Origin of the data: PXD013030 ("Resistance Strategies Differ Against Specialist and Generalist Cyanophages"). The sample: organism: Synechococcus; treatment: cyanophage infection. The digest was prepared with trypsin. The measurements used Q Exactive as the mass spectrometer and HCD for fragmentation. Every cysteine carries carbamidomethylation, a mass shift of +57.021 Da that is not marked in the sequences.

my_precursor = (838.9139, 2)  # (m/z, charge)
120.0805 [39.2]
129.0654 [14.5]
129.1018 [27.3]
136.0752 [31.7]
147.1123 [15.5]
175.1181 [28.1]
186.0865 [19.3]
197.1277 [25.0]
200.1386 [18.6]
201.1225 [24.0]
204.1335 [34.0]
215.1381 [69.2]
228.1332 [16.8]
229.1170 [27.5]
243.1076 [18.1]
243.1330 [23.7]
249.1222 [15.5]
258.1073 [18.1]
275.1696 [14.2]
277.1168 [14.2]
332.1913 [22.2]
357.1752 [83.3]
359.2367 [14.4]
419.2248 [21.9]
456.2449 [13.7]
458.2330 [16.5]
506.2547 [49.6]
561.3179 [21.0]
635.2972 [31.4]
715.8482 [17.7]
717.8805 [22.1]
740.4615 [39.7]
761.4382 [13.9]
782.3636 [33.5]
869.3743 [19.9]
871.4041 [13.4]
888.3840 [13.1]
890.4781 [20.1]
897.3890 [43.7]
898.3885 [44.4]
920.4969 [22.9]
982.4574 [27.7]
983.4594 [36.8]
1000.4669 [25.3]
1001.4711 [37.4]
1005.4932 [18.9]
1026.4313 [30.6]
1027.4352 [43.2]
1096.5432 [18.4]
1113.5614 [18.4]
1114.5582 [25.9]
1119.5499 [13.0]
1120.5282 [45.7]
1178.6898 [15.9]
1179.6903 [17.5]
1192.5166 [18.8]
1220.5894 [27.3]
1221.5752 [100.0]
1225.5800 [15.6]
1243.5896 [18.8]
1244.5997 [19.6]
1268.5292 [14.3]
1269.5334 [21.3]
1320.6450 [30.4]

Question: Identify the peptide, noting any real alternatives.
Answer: VEQVTN[Deamidated]DESIAMALR
Confidence: very strong

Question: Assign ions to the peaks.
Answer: 175.1181: y1, 359.2367: y3, 561.3179: y5, 761.4382: y7, 890.4781: y8, 1005.4932: y9, 1120.5282: y10, 1221.5752: y11, 1320.6450: y12, 229.1170: b2, 357.1752: b3, 456.2449: b4, 715.8482: y13-H2O++, 898.3885: b8-H2O, 201.1225: a2